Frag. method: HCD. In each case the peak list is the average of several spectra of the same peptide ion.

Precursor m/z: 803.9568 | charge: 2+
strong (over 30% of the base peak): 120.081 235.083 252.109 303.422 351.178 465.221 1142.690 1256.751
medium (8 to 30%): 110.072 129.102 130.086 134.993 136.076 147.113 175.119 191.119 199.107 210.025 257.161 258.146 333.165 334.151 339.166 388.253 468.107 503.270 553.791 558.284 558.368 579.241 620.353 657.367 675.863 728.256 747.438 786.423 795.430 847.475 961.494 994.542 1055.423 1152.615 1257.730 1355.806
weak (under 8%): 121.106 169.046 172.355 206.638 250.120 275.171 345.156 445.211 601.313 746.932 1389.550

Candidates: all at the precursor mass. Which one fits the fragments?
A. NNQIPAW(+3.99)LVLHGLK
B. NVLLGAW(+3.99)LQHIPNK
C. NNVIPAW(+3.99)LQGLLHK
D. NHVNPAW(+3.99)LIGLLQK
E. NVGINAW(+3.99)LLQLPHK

D (NHVNPAW(+3.99)LIGLLQK). b and y ion matches: 2 for A, 2 for B, 2 for C, 12 for D and 2 for E.

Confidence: confident
Peak annotations: H immonium = 110.072, y1-H2O = 129.102, y1-NH3 = 130.086, y1 = 147.113, b2-NH3 = 235.083, b2 = 252.109, y2-H2O = 257.161, y2-NH3 = 258.146, y2 = 275.171, b3-H2O = 333.165, b3-NH3 = 334.151, b3 = 351.178, y3 = 388.253, b4 = 465.221, b10++ = 553.791, y5 = 558.368, y11-NH3++ = 620.353, y13++ = 746.932, y13++ 13C = 747.438, y10 = 1142.690, y11 = 1256.751, y12 = 1355.806